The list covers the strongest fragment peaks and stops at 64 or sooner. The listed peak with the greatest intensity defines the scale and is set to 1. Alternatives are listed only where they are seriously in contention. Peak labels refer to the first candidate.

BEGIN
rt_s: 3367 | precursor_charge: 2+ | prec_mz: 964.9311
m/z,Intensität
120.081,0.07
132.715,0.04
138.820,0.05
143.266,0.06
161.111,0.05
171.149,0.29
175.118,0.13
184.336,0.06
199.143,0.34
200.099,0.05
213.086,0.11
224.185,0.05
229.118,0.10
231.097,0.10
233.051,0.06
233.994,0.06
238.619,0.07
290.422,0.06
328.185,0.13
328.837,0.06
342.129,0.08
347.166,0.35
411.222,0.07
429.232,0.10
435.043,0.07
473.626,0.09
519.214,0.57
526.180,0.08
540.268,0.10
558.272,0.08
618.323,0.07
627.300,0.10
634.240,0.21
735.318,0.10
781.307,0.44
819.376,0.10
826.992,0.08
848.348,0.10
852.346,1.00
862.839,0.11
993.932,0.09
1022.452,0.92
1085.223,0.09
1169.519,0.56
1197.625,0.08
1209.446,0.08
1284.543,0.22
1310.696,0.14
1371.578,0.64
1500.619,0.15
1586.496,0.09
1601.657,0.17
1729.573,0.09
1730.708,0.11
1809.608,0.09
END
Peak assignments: 175.118 y1 +R, 347.166 y3 +GD, 519.214 y5 +GD, 634.240 y6 +D, 781.307 y7 +F, 852.346 y8 +A, 1022.452 y10 +GL, 1169.519 y11 +F, 1284.543 y12 +D, 1371.578 y13 +S, 1500.619 y14 +E, 1601.657 y15 +T, 1730.708 y16 +E, 199.143 b2 +VV, 328.185 b3 +E, 429.232 b4 +T, 558.272 b5 +E, 411.222 b4-H2O, 540.268 b5-H2O, 627.300 b6-H2O, 171.149 a2, 213.086 internal ET-H2O, 229.118 internal VE, 231.097 internal ET, 120.081 imm(F)
Proposed peptides: {"VVETESDFGLAFDGDGDR": 0.99}
Modified residues: none | Calculated monoisotopic mass: 1927.8436 Da | Share of listed intensity explained: 76% | Bond coverage: 13 of 17 | Protein match: Phosphoglucosamine mutase (glmM, P65704)

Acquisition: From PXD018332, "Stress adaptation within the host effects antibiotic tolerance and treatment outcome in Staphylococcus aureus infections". Sample: Staphylococcus aureus. Conditions of this sample: extract: insoluble protein fraction, trypsin digest. enzyme=trypsin. MS instrument: Q Exactive.